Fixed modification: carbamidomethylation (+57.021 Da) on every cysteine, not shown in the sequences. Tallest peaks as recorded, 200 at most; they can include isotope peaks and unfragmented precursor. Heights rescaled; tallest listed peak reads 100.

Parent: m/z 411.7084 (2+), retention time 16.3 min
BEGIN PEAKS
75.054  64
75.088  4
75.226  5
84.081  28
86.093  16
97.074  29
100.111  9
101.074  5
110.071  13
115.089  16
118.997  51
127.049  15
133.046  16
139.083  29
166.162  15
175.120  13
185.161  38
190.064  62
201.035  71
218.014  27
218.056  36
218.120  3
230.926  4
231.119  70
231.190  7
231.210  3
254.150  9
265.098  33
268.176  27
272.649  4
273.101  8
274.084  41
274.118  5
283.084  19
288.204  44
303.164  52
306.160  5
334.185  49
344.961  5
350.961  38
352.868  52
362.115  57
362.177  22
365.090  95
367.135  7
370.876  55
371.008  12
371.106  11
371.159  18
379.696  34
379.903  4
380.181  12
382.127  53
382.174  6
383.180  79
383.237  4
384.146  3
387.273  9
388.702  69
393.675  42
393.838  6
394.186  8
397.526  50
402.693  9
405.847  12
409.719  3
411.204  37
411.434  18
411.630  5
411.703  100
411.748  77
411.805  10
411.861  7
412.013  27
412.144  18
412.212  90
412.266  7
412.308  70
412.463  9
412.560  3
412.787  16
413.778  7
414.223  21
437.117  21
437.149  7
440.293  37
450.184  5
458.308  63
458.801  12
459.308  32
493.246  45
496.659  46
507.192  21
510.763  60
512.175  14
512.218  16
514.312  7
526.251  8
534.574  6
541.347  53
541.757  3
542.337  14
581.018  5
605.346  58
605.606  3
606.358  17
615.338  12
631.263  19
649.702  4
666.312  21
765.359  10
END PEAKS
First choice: GCM[Oxidation]AVIR
Estimated confidence: 90%
Modified residues: oxidation on M3 | Monoisotopic mass: 821.3888 Da | Intensity explained: 20% | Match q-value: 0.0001 | Source protein: Copper-containing nitrite reductase (aniA, I3R6L2) | Location: 338-344
Labelled peaks: 175.12 is y1, 288.20 is y2, 387.27 is y3, 458.31 is y4, 605.35 is y5, 218.06 is b2, 365.09 is b3, 541.35 is y5-CH4SO, 190.06 is a2, 402.69 is precursor-H2O²⁺, 411.70 is precursor²⁺, 459.31 is y4 isotope

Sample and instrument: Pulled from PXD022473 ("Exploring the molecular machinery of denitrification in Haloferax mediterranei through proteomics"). The sample was obtained from Haloferax mediterranei ATCC 33500. Sample details: strain: R-4 (ATCC 33500); material: membrane fraction (detergent micelles); genotype: wild type; treatment: anaerobic with 50 mM nitrate (denitrifying); time: 6 days anaerobic incubation; medium: 20% salt water with 0.5% yeast extract; extract: Triton X-100 solubilised membrane proteins; method: reversed-phase peptide LC, positive ESI QTOF, Auto MS/MS. The proteins had been digested by trypsin. These are CID spectra.